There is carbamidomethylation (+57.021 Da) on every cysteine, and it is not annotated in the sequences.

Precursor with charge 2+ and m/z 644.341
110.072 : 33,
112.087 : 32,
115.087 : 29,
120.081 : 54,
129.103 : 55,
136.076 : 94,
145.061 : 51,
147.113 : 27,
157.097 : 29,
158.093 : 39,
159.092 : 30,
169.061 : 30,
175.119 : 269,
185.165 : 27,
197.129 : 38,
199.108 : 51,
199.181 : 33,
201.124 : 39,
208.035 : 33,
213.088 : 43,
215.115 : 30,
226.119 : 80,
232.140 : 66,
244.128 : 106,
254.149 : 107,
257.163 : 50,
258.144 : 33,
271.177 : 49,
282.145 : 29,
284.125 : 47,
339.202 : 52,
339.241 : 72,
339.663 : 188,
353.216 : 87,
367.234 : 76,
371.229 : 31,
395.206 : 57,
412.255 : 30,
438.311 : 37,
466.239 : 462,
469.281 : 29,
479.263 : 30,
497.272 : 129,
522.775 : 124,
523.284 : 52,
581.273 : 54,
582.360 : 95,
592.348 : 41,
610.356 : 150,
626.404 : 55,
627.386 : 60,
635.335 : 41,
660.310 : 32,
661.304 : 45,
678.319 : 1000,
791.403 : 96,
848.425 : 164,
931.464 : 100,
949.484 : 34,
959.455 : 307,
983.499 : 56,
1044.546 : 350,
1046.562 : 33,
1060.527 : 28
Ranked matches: {"QIPTGIWWMR": "95%"}
Formula: C61H90N16O13S | Calculated mass: 1286.6594 Da | Bond coverage: 5 of 9 | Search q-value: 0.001 | Precursor neutral mass: 1286.667 Da | Order not shown by the fragments: Q1-P3, W7-M9
Labelled peaks:
110.072 : 33 = ?,
112.087 : 32 = R-NH3 immonium,
115.087 : 29 = ?,
120.081 : 54 = ?,
129.103 : 55 = ?,
136.076 : 94 = ?,
145.061 : 51 = ?,
147.113 : 27 = ?,
157.097 : 29 = ?,
158.093 : 39 = y(1)-NH3,
159.092 : 30 = W immonium,
169.061 : 30 = ?,
175.119 : 269 = y(1),
185.165 : 27 = ?,
197.129 : 38 = ?,
199.108 : 51 = int(PT),
199.181 : 33 = ?,
201.124 : 39 = ?,
208.035 : 33 = ?,
213.088 : 43 = ?,
215.115 : 30 = ?,
226.119 : 80 = ?,
232.140 : 66 = ?,
244.128 : 106 = ?,
254.149 : 107 = ?,
257.163 : 50 = ?,
258.144 : 33 = ?,
271.177 : 49 = ?,
282.145 : 29 = ?,
284.125 : 47 = ?,
339.202 : 52 = b(3),
339.241 : 72 = ?,
339.663 : 188 = ?,
353.216 : 87 = ?,
367.234 : 76 = ?,
371.229 : 31 = ?,
395.206 : 57 = ?,
412.255 : 30 = ?,
438.311 : 37 = ?,
466.239 : 462 = y(7)-H2O 2+,
469.281 : 29 = a(5),
479.263 : 30 = b(5)-H2O,
497.272 : 129 = b(5),
522.775 : 124 = ?,
523.284 : 52 = ?,
581.273 : 54 = ?,
582.360 : 95 = a(6),
592.348 : 41 = b(6)-H2O,
610.356 : 150 = b(6),
626.404 : 55 = ?,
627.386 : 60 = ?,
635.335 : 41 = p-H2O 2+,
660.310 : 32 = y(4)-H2O,
661.304 : 45 = ?,
678.319 : 1000 = y(4),
791.403 : 96 = y(5),
848.425 : 164 = y(6),
931.464 : 100 = y(7)-H2O,
949.484 : 34 = ?,
959.455 : 307 = ?,
983.499 : 56 = ?,
1044.546 : 350 = ?,
1046.562 : 33 = ?,
1060.527 : 28 = ?

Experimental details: The digesting enzyme was trypsin. Instrument: Q Exactive (fragmentation by HCD).